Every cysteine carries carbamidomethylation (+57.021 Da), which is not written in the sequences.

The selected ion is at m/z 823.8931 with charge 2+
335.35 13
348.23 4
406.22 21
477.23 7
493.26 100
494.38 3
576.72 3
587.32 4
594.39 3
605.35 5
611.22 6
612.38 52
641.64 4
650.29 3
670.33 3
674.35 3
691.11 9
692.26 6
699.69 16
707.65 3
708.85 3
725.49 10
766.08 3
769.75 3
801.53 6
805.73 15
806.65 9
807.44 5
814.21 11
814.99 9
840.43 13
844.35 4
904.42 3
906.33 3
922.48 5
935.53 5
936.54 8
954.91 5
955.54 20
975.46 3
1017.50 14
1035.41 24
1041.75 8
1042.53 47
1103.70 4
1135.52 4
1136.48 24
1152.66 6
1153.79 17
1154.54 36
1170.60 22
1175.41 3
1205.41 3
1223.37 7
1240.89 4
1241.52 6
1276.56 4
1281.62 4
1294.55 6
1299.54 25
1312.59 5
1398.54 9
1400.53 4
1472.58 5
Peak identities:
| m/z | ion |
|---|---|
| 612.38 | y5 |
| 725.49 | y6 |
| 840.43 | y7 |
| 955.54 | y8 |
| 1042.53 | y9 |
| 1170.60 | y10 |
| 1299.54 | y11 |
| 650.29 | y11 2+ |
| 1398.54 | y12 |
| 348.23 | b3 |
| 477.23 | b4 |
| 605.35 | b5 |
| 922.48 | b8 |
| 1035.41 | b9 |
| 594.39 | y5-H2O |
| 1152.66 | y10-H2O |
| 1281.62 | y11-H2O |
| 691.11 | y12-H2O 2+ |
| 587.32 | b5-H2O |
| 674.35 | b6-H2O |
| 904.42 | b8-H2O |
| 1017.50 | b9-H2O |
Assignment: TFVEQSDDILSACR(+6)
ID confidence: high
Molecular formula: C62[13C]6H109N19O26S | Matched intensity: 42% | Source protein: ATP-dependent RNA helicase ROK1 (ROK1, P45818) | Position in protein: 289-302 | Measured neutral mass: 1645.772 Da | Residues whose order the peaks leave open: T1-F2, L10-R14

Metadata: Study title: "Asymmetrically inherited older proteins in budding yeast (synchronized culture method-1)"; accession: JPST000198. organism=Saccharomyces cerevisiae. Experimental condition: material: daughter cells; treatment: alpha-factor synchronization; time: one cell cycle after G1 release; fraction: fraction 2. The protein sample was treated with trypsin for digestion. Data acquired on LTQ Orbitrap. Fragment masses are of low resolution, good to about 0.5 m/z.